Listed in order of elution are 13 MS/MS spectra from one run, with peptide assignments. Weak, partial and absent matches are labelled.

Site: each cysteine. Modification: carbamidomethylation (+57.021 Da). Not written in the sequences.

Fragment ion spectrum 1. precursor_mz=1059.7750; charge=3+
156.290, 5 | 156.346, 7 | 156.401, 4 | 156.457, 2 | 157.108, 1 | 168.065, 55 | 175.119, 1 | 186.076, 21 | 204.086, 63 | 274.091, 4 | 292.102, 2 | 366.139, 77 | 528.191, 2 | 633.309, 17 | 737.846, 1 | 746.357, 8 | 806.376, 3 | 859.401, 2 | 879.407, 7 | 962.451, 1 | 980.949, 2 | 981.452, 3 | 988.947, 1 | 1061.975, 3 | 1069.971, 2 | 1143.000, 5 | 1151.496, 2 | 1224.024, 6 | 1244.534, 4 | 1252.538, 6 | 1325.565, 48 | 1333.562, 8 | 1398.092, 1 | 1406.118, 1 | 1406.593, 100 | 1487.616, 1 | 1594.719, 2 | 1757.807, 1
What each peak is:
366.139,oxonium HexHexNAc
204.086,oxonium HexNAc
168.065,oxonium HexNAc-2H2O
186.076,oxonium HexNAc-H2O
633.309,y5
879.407,Y1+Fuc(2+)
981.452,Y2+Fuc(2+) iso1
806.376,Y1(2+)
528.191,oxonium Hex2HexNAc
980.949,Y2+Fuc(2+)
1069.971,Y4(2+)
1757.807,Y1+Fuc
175.119,y1
157.108,y1-H2O
962.451,b8
988.947,Y3(2+)
Peptide: RNFTAADWGQSR with an N-glycan of about 1769 Da, composition not settled, probability 0.90

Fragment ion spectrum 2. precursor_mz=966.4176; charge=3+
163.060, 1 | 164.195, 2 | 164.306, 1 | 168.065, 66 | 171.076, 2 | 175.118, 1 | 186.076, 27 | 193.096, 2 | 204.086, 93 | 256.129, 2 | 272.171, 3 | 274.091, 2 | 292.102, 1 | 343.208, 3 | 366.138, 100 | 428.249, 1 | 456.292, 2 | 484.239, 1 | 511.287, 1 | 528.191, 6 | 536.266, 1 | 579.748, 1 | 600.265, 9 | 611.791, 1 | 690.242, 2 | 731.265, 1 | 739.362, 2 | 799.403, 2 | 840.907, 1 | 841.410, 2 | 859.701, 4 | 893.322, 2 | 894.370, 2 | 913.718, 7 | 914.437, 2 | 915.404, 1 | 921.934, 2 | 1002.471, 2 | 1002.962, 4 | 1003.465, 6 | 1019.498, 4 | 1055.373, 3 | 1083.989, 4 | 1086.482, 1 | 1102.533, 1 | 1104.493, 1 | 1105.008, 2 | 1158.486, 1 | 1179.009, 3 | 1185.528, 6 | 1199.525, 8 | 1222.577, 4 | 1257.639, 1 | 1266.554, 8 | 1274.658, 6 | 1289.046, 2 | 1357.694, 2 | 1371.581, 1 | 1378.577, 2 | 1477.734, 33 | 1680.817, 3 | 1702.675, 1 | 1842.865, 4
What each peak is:
366.138,oxonium HexHexNAc
204.086,oxonium HexNAc
168.065,oxonium HexNAc-2H2O
1477.734,Y1
186.076,oxonium HexNAc-H2O
1274.658,Y0
1003.465,Y4(2+) iso1
528.191,oxonium Hex2HexNAc
1083.989,Y5(2+)
1842.865,Y3
1019.498,y10
1002.962,Y4(2+)
1680.817,Y2
1002.471,y10-NH3
739.362,Y1(2+)
921.934,Y3(2+)
841.410,Y2(2+) iso1
256.129,PSA internal
511.287,b6
536.266,y5
484.239,PSALD internal
840.907,Y2(2+)
Peptide: AAIPSALDTNSSK carrying about 1623 Da of N-glycan of unsettled composition, probability 0.90

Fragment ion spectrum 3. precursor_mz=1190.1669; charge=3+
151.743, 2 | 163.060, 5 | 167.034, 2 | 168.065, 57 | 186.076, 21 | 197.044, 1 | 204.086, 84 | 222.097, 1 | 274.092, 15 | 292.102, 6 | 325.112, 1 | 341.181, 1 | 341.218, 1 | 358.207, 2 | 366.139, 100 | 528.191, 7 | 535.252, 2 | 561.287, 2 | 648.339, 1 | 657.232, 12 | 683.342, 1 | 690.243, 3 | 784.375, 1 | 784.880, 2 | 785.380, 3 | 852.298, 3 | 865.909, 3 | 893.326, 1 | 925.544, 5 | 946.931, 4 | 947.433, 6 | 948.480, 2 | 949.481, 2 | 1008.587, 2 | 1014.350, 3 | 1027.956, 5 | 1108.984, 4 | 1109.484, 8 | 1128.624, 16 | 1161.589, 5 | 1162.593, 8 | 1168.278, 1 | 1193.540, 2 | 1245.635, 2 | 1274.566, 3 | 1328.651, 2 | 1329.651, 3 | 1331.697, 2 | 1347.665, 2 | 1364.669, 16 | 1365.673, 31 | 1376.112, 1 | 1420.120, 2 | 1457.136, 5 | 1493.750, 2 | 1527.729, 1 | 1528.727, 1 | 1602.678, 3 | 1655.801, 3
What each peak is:
366.139,oxonium HexHexNAc
204.086,oxonium HexNAc
168.065,oxonium HexNAc-2H2O
186.076,oxonium HexNAc-H2O
1128.624,Y1
274.092,oxonium NeuAc-H2O
657.232,oxonium HexHexNAcNeuAc
528.191,oxonium Hex2HexNAc
292.102,oxonium NeuAc
925.544,Y0
1655.801,Y4
1331.697,Y2
1493.750,Y3
358.207,y3
341.181,y3-NH3
341.218,b3
Peptide: LLNINPNK carrying about 2642 Da of N-glycan of unsettled composition, taking the precursor as the M+1 isotope peak, probability 0.90

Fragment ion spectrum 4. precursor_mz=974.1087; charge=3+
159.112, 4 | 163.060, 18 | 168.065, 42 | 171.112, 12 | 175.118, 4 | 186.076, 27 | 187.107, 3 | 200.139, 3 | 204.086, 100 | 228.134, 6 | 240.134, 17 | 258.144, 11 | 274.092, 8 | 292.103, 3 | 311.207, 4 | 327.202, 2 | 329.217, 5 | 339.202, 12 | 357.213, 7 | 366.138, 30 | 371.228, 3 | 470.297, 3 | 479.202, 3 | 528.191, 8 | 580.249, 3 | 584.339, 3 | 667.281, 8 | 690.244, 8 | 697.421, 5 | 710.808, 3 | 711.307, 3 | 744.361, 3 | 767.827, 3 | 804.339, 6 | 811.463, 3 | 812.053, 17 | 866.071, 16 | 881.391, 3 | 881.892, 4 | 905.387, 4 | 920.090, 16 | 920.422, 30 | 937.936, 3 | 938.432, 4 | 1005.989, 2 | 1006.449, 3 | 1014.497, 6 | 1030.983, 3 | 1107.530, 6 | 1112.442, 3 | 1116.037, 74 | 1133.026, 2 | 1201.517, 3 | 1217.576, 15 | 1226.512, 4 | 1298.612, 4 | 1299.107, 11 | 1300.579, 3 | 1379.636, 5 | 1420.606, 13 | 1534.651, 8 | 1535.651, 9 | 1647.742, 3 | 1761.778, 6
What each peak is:
204.086,oxonium HexNAc
1116.037,Y1(2+)
168.065,oxonium HexNAc-2H2O
920.422,Y4(3+) iso1
366.138,oxonium HexHexNAc
186.076,oxonium HexNAc-H2O
240.134,b3-H2O
812.053,Y2(3+)
866.071,Y3(3+)
920.090,Y4(3+)
1217.576,Y2(2+)
171.112,b2
339.202,b4-H2O
258.144,b3
1299.107,Y3(2+) iso1
528.191,oxonium Hex2HexNAc
667.281,y6
357.213,b4
228.134,IN internal
1014.497,Y0(2+)
804.339,y7
1379.636,Y4(2+)
697.421,b7
329.217,a4
1298.612,Y3(2+)
159.112,SV-CO internal
905.387,y8
175.118,y1
470.297,b5
580.249,y5
187.107,SV internal
584.339,b6
479.202,y4
371.228,ASVI internal
744.361,Y1(3+)
811.463,b8
200.139,IN-CO internal
327.202,VIN internal
Peptide: VASVININPNTTHSTGSCR plus an N-glycan near 892 Da; its composition is open, probability 0.90

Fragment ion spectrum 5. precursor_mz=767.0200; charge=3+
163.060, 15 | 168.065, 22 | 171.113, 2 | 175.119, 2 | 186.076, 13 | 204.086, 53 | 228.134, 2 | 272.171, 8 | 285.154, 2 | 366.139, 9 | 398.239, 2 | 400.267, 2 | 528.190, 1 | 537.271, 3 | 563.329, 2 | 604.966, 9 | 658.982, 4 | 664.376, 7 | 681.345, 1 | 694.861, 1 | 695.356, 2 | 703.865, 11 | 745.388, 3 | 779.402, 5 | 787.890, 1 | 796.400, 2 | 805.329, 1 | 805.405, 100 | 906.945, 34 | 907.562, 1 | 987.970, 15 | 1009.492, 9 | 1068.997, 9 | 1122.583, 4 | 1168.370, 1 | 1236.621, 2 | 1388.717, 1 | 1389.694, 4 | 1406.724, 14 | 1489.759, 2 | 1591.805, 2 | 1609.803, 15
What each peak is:
805.405,Y1(2+)
204.086,oxonium HexNAc
906.945,Y2(2+)
168.065,oxonium HexNAc-2H2O
987.970,Y3(2+)
1609.803,Y1
1406.724,Y0
186.076,oxonium HexNAc-H2O
703.865,Y0(2+)
1009.492,y8
1068.997,Y4(2+)
604.966,Y2(3+)
366.139,oxonium HexHexNAc
272.171,y2
664.376,y5
779.402,y6
658.982,Y3(3+)
1122.583,y9
537.271,Y1(3+)
285.154,b3
563.329,y4
398.239,b4
171.113,b2
400.267,y3
1236.621,y10
175.119,y1
228.134,LN internal
528.190,oxonium Hex2HexNAc
Peptide: GLN[Glycan:HexNAc2Hex3]LTEDTYKPR, probability 0.90
Precursor error: +0.4 ppm; Intensity explained: 90%

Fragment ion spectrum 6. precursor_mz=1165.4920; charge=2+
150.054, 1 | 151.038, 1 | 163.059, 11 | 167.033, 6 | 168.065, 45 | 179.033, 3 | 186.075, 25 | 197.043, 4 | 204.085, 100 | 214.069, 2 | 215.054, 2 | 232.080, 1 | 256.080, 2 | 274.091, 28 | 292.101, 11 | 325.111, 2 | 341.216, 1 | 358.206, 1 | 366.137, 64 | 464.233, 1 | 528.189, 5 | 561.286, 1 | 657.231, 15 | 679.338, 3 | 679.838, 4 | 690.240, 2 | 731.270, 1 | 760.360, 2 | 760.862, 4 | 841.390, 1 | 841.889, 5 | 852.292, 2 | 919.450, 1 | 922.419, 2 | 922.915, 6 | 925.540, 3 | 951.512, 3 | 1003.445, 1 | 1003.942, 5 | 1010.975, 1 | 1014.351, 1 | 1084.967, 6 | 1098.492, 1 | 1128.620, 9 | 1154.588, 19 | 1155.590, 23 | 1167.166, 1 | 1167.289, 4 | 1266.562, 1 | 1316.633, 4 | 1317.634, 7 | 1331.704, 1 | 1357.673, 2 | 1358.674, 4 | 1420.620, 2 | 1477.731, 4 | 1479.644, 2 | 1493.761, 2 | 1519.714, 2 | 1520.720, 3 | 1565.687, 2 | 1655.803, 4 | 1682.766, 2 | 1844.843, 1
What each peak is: no ion series assigned
Peptide: none found

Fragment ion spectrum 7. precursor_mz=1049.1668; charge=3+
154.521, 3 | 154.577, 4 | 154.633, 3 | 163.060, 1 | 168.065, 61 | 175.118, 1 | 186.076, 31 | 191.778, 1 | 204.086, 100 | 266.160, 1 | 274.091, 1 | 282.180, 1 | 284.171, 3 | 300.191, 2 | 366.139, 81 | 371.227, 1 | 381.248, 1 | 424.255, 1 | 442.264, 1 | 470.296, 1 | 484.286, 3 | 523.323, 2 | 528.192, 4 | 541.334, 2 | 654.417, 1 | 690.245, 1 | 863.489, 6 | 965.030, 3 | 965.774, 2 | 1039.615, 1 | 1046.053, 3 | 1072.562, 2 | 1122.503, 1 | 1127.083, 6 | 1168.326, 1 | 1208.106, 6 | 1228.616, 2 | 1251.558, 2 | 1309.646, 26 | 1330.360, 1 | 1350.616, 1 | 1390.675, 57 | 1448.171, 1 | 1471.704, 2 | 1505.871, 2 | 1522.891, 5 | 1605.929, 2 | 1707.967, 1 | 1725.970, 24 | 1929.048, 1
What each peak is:
204.086,oxonium HexNAc
366.139,oxonium HexHexNAc
168.065,oxonium HexNAc-2H2O
186.076,oxonium HexNAc-H2O
1725.970,Y1
1208.106,Y5(2+)
863.489,Y1(2+)
1127.083,Y4(2+)
1522.891,Y0
528.192,oxonium Hex2HexNAc
965.030,Y2(2+)
284.171,y2
484.286,y4
1046.053,Y3(2+)
541.334,b6
300.191,b3
523.323,b6-H2O
1929.048,Y2
282.180,b3-H2O
1039.615,b11
266.160,y2-H2O
371.227,VTVA internal
470.296,b5
381.248,b4-H2O
654.417,b7
Peptide: VVTVAALGTN[Glycan:HexNAc4Hex5]ISIHK, probability 0.90
Precursor error: +2.9 ppm; Intensity explained: 74%

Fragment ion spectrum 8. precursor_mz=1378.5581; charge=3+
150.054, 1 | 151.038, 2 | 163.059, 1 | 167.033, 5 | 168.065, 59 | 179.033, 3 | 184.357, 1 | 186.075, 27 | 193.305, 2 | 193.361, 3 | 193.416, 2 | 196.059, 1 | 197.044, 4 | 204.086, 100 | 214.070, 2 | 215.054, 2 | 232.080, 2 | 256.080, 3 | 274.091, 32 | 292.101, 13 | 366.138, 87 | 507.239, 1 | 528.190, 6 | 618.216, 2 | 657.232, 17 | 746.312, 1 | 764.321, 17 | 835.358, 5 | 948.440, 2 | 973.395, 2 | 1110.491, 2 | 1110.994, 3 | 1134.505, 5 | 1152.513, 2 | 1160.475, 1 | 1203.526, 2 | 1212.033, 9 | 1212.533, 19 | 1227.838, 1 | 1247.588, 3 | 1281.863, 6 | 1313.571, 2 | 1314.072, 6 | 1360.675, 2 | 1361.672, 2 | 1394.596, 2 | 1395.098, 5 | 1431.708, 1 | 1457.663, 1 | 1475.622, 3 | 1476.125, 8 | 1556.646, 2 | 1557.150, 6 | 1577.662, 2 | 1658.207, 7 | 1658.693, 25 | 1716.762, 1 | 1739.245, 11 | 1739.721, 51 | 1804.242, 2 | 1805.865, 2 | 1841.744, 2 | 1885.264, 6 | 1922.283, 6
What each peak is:
204.086,oxonium HexNAc
366.138,oxonium HexHexNAc
168.065,oxonium HexNAc-2H2O
274.091,oxonium NeuAc-H2O
186.075,oxonium HexNAc-H2O
1212.533,Y1(2+) iso1
657.232,oxonium HexHexNAcNeuAc
764.321,y7
292.101,oxonium NeuAc
1212.033,Y1(2+)
1476.125,Y4(2+) iso1
1557.150,Y5(2+) iso1
528.190,oxonium Hex2HexNAc
1314.072,Y2(2+) iso1
835.358,y8
1134.505,y11
1395.098,Y3(2+) iso1
1475.622,Y4(2+)
1110.994,Y0(2+) iso1
1247.588,y12
1313.571,Y2(2+)
1556.646,Y5(2+)
618.216,PCGSTD internal
948.440,y9
1394.596,Y3(2+)
1361.672,y13 iso1
1110.491,Y0(2+)
1360.675,y13
973.395,b9
1431.708,y14
507.239,y5
746.312,y7-H2O
Peptide: GDHN[Glycan:HexNAc4Hex5NeuAc1]DSYALLGELAPCGSTDK, probability 0.90
Precursor error: -1.1 ppm; Intensity explained: 73%

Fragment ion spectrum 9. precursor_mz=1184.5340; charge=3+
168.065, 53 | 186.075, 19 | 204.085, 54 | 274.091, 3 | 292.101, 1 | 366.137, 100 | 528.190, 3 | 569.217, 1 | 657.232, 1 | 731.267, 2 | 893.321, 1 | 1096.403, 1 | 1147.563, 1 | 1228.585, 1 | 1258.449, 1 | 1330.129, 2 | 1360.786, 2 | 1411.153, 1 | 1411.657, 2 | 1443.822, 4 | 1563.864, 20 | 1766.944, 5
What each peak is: no ion series assigned
Peptide: not identified

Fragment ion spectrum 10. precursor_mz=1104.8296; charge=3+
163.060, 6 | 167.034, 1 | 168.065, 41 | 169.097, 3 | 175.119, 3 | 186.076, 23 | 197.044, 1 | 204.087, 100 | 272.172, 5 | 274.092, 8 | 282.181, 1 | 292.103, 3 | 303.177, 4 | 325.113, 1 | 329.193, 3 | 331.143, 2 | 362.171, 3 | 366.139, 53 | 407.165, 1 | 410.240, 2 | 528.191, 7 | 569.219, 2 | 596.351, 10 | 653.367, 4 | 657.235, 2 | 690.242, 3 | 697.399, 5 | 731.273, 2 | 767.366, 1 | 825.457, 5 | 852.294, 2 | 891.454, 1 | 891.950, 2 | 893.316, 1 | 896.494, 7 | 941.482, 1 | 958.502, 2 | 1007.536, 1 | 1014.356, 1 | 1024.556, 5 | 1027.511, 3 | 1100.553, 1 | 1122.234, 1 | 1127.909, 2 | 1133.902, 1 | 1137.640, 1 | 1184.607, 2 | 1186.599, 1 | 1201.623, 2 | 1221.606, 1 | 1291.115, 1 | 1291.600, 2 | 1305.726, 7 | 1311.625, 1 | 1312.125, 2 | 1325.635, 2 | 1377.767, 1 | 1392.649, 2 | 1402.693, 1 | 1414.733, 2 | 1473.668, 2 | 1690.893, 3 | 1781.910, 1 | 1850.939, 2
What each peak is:
204.087,oxonium HexNAc
366.139,oxonium HexHexNAc
168.065,oxonium HexNAc-2H2O
186.076,oxonium HexNAc-H2O
528.191,oxonium Hex2HexNAc
303.177,y3
1027.511,Y1(2+)
175.119,y1
1850.939,Y0
331.143,b3
767.366,y7
1291.115,Y4(2+)
Peptide: GLCVLSVGANLTTFDGAR with an N-glycan of about 1461 Da, composition not settled, taking the precursor as the M+1 isotope peak, probability 0.90

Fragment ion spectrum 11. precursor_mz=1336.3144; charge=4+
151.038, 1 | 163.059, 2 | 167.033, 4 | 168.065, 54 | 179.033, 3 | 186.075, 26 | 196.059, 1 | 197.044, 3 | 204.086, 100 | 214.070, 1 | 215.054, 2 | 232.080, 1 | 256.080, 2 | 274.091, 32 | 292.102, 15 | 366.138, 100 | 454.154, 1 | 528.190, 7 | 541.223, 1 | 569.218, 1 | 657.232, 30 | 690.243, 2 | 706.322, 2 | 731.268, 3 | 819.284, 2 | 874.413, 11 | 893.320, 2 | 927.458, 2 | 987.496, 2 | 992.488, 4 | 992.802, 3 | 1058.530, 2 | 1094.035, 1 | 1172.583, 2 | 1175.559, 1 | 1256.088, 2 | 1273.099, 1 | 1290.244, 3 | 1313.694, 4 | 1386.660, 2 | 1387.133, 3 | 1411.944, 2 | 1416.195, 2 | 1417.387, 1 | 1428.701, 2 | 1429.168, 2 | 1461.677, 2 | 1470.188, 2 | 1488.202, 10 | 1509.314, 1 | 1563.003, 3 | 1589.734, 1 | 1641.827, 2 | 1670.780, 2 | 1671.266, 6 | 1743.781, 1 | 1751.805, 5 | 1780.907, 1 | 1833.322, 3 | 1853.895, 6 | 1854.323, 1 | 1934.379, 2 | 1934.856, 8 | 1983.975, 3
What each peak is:
366.138,oxonium HexHexNAc
204.086,oxonium HexNAc
168.065,oxonium HexNAc-2H2O
274.091,oxonium NeuAc-H2O
657.232,oxonium HexHexNAcNeuAc
186.075,oxonium HexNAc-H2O
292.102,oxonium NeuAc
874.413,y8
1488.202,Y1(2+)
528.190,oxonium Hex2HexNAc
1853.895,y18
1751.805,Y4(2+)
1313.694,y13
987.496,y9
927.458,y18(2+)
1386.660,Y0(2+)
1058.530,y10
1428.701,y14
1641.827,y16
1670.780,Y3(2+)
706.322,y6
1589.734,Y2(2+)
541.223,PDNVD internal
1273.099,y25(2+)
Peptide: N[Glycan:HexNAc5Hex6NeuAc2]ISDGFDGIPDNVDAALALPAHSYSGR, probability 0.90
Precursor error: +1.6 ppm; Intensity explained: 82%

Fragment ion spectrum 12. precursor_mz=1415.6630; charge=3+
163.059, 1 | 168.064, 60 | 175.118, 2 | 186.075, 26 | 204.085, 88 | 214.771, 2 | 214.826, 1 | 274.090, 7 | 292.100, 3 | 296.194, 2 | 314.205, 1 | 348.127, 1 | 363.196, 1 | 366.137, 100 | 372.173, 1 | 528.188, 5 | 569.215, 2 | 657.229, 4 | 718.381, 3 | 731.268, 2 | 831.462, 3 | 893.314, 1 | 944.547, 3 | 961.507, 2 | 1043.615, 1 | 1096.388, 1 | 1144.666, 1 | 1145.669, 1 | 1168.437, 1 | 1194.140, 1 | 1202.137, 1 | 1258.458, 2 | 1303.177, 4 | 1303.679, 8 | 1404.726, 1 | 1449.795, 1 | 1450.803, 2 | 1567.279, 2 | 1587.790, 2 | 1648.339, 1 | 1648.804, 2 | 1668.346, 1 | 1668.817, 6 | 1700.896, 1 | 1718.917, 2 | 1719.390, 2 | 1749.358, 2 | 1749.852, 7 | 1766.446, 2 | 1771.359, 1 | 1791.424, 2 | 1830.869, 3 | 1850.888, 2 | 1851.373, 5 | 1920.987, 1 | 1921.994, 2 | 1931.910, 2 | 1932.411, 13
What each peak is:
366.137,oxonium HexHexNAc
204.085,oxonium HexNAc
168.064,oxonium HexNAc-2H2O
186.075,oxonium HexNAc-H2O
1303.679,Y1(2+) iso1
274.090,oxonium NeuAc-H2O
528.188,oxonium Hex2HexNAc
1303.177,Y1(2+)
657.229,oxonium HexHexNAcNeuAc
718.381,y6
831.462,y7
292.100,oxonium NeuAc
944.547,y8
175.118,y1
296.194,b3-H2O
1450.803,y13 iso1
1449.795,y13
1700.896,y16-NH3
1145.669,y10 iso1
1144.666,y10
1404.726,Y2(2+)
363.196,y3
372.173,LEE internal
1043.615,y9
314.205,b3
Peptide: LSLLEEPGNGTFTVILNQLTSR, glycosylated (about 1841 Da of glycan, composition uncertain), taking the precursor as the M+2 isotope peak, probability 0.90

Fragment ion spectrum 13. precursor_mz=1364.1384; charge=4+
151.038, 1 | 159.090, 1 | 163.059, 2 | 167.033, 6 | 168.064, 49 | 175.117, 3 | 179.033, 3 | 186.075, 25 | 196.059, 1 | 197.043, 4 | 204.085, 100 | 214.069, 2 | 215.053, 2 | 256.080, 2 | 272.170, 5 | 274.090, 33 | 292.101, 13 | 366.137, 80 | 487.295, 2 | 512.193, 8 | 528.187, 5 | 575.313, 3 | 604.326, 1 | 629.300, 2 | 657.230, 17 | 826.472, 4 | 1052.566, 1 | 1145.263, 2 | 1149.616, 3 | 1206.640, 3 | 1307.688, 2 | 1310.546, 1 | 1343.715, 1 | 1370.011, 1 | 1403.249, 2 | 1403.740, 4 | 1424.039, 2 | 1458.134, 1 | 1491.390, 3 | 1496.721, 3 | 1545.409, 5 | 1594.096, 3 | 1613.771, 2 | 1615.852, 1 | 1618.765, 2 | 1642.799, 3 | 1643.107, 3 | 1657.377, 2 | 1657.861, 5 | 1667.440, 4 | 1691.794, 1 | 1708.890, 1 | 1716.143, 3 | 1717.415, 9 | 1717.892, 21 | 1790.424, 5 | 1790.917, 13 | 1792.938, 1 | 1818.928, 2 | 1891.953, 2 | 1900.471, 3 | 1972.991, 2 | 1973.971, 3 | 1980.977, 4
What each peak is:
204.085,oxonium HexNAc
366.137,oxonium HexHexNAc
168.064,oxonium HexNAc-2H2O
274.090,oxonium NeuAc-H2O
186.075,oxonium HexNAc-H2O
657.230,oxonium HexHexNAcNeuAc
292.101,oxonium NeuAc
1790.917,Y1+Fuc(2+) iso1
512.193,oxonium HexHexNAcFuc
528.187,oxonium Hex2HexNAc
1790.424,Y1+Fuc(2+)
826.472,y8
1980.977,Y4(2+)
1206.640,y12
1149.616,y11
575.313,y11(2+)
175.117,y1
1145.263,Y1(3+)
629.300,b6
487.295,y5
1307.688,y13
1891.953,Y2+Fuc(2+)
1818.928,Y2(2+)
159.090,immonium W
1615.852,Y0(2+)
1052.566,y10
Peptide: TAGWNVPIGTLRPFLN[Glycan:HexNAc4Hex6Fuc1NeuAc1]WTGPPEPIEAAVAR isolated at M+1, probability 0.90
Intensity explained: 76%

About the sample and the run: The proteins were cleaved with trypsin. Fragmented using HCD.